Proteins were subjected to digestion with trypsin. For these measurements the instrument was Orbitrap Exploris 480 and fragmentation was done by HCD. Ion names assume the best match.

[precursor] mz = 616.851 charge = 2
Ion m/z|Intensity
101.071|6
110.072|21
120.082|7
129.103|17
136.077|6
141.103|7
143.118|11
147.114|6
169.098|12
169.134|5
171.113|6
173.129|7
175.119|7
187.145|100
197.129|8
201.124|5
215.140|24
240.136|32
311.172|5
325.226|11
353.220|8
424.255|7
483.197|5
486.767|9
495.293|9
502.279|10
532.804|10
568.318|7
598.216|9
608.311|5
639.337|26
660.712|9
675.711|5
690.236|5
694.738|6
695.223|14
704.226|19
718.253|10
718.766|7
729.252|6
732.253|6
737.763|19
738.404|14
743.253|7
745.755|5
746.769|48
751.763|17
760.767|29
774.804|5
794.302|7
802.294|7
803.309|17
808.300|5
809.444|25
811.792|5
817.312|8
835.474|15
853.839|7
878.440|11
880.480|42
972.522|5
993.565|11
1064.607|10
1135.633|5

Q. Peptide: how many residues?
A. Length: 13 residues.

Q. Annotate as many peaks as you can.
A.
175.12 → y1
502.28 → y5
639.34 → y6
738.40 → y7
809.44 → y8
880.48 → y9
993.57 → y10
1064.61 → y11
532.80 → y11²⁺
1135.63 → y12
568.32 → y12²⁺
169.10 → b2
240.14 → b3
353.22 → b4
424.26 → b5
495.29 → b6
141.10 → a2
325.23 → a4
101.07 → Imm-Q
110.07 → Imm-H

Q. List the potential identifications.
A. PAAIAAVHAQAGR
Confidence in the match: 0.99